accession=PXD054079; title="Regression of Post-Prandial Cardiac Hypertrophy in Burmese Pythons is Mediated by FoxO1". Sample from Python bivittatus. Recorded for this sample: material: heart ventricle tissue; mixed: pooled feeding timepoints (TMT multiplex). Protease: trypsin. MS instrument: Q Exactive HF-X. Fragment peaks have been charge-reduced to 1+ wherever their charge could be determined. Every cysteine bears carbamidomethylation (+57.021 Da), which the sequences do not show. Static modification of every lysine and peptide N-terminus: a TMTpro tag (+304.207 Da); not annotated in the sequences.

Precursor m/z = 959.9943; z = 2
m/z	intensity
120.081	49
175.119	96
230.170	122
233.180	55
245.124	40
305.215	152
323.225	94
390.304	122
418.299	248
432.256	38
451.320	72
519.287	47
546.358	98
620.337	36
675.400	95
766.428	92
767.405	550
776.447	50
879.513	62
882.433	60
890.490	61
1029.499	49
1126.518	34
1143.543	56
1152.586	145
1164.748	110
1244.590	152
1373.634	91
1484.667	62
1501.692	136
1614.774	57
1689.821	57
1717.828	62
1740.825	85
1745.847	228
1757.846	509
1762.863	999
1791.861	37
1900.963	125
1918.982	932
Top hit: LQETNFDFTSGLSR (0.99)
Theoretical neutral mass: 1917.9757 Da; Intensity explained: 55%; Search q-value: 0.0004; From protein: Nuclear pore complex protein Nup205 (NUP205, A0A9F2R7A7); Protein positions: 1644-1657; Organism: Python bivittatus; Precursor neutral mass: 1917.974 Da; Stretches of unproven order: G11-S13
Peaks accounted for:
ion	m/z
prec	1918.982
y7	767.405
b1	418.299
whole tag	305.215
y11	1244.590
b7	1152.586
y13	1501.692
a1	390.304
b2	546.358
y1	175.119
b3	675.400
y12	1373.634
y13-NH3	1484.667
b5	890.490
y8	882.433
y10	1143.543
b4	776.447
y9	1029.499
imm(F)	120.081
y5	519.287
y2-NH3	245.124
y4	432.256
y6	620.337
y10-NH3	1126.518